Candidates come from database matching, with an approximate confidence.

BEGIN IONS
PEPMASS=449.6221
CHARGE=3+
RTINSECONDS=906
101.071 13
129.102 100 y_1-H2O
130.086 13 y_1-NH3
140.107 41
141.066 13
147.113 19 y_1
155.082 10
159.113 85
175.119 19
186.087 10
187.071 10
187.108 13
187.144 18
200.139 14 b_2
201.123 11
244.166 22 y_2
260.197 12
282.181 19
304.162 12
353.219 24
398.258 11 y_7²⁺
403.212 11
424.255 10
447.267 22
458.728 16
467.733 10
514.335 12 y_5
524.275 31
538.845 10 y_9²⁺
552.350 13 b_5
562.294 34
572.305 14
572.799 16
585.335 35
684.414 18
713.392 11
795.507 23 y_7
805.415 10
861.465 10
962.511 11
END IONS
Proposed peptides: {"AKAPK[Propionyl]PK[Propionyl]AAKPK": "more likely than not, 75%", "anything else": "less likely, 25%"}
Neutral mass: 1345.844 Da

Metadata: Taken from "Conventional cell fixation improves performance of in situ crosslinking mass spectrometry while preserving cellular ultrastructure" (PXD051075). Species in the dataset: Escherichia coli and Homo sapiens. Sample conditions: strain: A549; material: cells; treatment: 4% formaldehyde fixation; dose: 1 mM labeling reagent; time: 30 min labeling; medium: Ham's F-12K with 10% FBS. Proteolysis: trypsin. Instrument used: Orbitrap Eclipse. Fragmentation used: HCD.